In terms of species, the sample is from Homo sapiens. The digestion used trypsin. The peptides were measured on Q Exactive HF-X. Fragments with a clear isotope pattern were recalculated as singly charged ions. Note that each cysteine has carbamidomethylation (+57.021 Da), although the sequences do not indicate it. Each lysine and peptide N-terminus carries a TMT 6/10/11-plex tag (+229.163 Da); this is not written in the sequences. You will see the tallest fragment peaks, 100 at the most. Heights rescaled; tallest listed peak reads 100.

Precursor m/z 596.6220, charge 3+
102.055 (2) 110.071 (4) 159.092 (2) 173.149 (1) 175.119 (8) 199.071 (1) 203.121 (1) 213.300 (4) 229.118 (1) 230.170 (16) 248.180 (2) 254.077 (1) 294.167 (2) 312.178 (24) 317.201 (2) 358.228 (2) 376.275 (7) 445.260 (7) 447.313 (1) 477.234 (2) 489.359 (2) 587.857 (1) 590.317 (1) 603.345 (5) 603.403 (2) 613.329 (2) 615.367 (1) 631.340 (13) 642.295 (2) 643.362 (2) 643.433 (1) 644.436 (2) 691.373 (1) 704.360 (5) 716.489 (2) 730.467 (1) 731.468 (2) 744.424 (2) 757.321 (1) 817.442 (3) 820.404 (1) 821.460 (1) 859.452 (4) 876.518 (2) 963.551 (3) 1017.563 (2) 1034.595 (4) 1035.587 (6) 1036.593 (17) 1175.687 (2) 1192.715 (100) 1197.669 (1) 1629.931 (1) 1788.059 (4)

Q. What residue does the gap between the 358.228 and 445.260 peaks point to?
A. Gap 87.032: serine (S), residue mass 87.032.

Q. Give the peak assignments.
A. y1 at 175.12, y2 at 312.18, y6 at 642.30, y7 at 757.32, b2 at 358.23, b3 at 445.26, b4 at 631.34, b5 at 744.42, b6 at 859.45, y2-H2O at 294.17, b4-H2O at 613.33, a4 at 603.35, Imm-H at 110.07, Imm-W at 159.09, whole tag at 230.17

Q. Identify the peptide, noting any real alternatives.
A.
1. GASWIDTADGSAN[Deamidated]HR [firm]

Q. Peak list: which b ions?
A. b2, b3, b4, b5 and b6.

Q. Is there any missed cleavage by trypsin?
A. There are none.